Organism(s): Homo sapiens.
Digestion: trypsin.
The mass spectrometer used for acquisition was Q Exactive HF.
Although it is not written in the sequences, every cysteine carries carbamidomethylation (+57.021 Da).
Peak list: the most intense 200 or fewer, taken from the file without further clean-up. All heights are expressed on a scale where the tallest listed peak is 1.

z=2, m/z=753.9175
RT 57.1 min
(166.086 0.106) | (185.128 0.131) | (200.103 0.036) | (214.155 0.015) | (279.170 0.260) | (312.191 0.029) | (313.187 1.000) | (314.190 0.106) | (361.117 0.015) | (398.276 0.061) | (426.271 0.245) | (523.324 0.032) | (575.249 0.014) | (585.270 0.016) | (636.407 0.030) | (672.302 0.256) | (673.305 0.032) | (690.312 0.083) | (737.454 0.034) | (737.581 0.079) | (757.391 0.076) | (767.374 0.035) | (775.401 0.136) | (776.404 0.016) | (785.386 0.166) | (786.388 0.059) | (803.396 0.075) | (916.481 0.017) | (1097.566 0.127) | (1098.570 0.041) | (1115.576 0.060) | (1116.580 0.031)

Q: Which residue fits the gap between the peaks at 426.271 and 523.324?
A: Observed difference: 97.053. Matching residue: proline (P). Residue mass: 97.053.

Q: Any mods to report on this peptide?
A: Modified: yes (oxidation on M10).

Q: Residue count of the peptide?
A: Its length is 14 residues.

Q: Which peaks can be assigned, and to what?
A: 166.086 (y1), 185.128 (b2), 200.103 (internal AQ), 279.170 (y2), 312.191 (internal PLT), 313.187 (b3), 314.190 (b3 isotope), 398.276 (a4), 426.271 (b4), 523.324 (b5), 636.407 (b6), 737.454 (b7), 1097.566 (b11-18), 1098.570 (b11-18 isotope), 1115.576 (b11), 1116.580 (b11 isotope)

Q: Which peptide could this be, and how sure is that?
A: IAQLPLTGSM(ox)SIIF (prob. 99%)

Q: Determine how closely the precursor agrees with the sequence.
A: With a calculated m/z of 753.9155, the error comes to +2.7 ppm.

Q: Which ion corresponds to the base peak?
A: m/z 313.187 is identified as b3, representing the first 3 residues (IAQ), charge 1+.

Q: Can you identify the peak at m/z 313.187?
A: At m/z 313.187 the ion is b3, which denotes the first 3 residues (IAQ), charge 1+.

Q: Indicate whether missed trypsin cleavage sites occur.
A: No site was missed.